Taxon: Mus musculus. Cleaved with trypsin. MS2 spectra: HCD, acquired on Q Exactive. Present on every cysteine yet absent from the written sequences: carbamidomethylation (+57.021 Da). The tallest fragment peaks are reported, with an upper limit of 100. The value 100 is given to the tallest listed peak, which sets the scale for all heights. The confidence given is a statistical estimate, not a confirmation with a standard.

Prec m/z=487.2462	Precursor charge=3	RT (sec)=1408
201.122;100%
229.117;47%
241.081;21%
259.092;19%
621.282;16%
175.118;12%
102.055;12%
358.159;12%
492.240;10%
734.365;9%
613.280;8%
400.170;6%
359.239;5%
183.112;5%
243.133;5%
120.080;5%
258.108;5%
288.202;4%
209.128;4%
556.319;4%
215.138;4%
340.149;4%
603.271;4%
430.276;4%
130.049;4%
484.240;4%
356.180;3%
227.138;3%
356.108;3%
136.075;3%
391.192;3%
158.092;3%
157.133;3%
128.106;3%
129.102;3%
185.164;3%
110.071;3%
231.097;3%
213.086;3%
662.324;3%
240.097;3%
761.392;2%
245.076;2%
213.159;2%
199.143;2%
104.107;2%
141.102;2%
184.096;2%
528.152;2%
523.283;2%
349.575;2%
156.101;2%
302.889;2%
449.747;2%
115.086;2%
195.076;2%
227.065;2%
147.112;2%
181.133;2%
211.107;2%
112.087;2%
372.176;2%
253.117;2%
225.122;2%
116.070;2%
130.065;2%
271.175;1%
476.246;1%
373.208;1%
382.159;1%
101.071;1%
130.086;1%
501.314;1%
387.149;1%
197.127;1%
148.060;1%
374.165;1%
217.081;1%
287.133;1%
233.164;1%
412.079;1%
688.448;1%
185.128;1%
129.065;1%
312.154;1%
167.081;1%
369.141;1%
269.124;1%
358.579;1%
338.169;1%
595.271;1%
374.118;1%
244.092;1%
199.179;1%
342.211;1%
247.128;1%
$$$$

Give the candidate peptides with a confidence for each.
(ac)-LAEQELIETSER
Conf.: 85%

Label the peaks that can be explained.
imm Q (101.071) | imm E (102.055) | imm R-NH3 (112.087) | a1 (128.106) | b1 (156.101) | y1-NH3 (158.092) | y1 (175.118) | a2 (199.143) | b2-H2O (209.128) | b2 (227.138) | y2-NH3 (287.133) | b3-H2O (338.169) | b3 (356.180) | y3-NH3 (374.165) | y3 (391.192) | b4 (484.240) | y4 (492.240) | b5-H2O (595.271) | y5-H2O (603.271) | b5 (613.280) | y5 (621.282) | y6 (734.365)

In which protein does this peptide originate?
Myosin-6 (Myh6, Q02566), residues 1703 to 1714; it is shared, with other genes numbering 1.

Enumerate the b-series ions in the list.
b1, b2, b3, b4 and b5.